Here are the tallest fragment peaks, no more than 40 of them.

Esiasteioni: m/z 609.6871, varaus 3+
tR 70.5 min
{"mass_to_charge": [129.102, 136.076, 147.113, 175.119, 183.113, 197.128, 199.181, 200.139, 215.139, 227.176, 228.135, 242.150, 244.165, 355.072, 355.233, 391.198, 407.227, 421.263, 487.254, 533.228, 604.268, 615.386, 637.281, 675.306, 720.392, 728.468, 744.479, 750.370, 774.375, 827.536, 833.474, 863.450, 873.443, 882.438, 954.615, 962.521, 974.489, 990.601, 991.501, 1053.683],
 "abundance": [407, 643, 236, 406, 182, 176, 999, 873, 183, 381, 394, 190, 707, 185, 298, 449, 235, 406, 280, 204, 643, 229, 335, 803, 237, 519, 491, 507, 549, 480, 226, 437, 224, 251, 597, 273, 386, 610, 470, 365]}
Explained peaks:
y1 175.119
y4 533.228
y5 604.268
y6 675.306
y7 774.375
y8 873.443
b7 744.479
b9 954.615
b10 1053.683
internal VAA 242.150
Possible identities:
* LVAHPILPLVVAANEDR (0.99)
Modified residues: none
Formula: C83H139N23O23
Calculated mass: 1826.0414 Da
Precursor error: -1.1 ppm
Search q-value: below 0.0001
Order not shown by the fragments: L1-L7, P8-L9, N14-D16
Likely co-fragmented peptide: NLYVIAVQGIK [z=2] - y1 147.113, b2 228.135, b3 391.198, y6 615.386, y7 728.468, y8 827.536, y9 990.601

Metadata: Organism of origin: Nasonia vitripennis. For digestion, trypsin was used. The mass spectrometer used for acquisition was Q Exactive HF.